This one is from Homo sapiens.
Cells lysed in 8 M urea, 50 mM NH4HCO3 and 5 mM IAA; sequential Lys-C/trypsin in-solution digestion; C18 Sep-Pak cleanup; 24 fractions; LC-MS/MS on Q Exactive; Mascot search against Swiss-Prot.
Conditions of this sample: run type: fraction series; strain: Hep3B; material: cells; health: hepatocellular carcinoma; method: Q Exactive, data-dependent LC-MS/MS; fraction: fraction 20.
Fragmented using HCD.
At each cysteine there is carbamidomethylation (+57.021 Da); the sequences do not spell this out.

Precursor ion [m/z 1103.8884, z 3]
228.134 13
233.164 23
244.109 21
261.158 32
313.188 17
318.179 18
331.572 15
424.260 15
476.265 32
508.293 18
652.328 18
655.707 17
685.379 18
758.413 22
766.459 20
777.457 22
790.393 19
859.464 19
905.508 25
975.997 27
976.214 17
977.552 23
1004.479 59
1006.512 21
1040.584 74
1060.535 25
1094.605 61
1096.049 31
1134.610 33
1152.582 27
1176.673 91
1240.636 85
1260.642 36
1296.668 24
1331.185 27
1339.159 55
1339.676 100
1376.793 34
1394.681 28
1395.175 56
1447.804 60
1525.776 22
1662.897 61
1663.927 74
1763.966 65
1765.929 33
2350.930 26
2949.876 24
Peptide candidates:
- LFGWQSANTLAIGDAWSHLPHFSSPDLVNK with an M+1 precursor (80%)
- LFGWQSAN(+0.98)TLAIGDAWSHLPHFSSPDLVNK (5%)
From protein: Spatacsin (SPG11, Q96JI7); Protein's organism: Homo sapiens
Assignments (best match):
m/z 233.164: a2
m/z 261.158: b2
m/z 318.179: b3
m/z 685.379: y6
m/z 790.393: b7
m/z 859.464: y8
m/z 1006.512: y9
m/z 1060.535: y19 2+
m/z 1096.049: y20 2+
m/z 1152.582: y21 2+
m/z 1240.636: y11
m/z 1339.159: y25 2+
m/z 1394.681: y26-NH3 2+
m/z 1395.175: y26-NH3 2+ 13C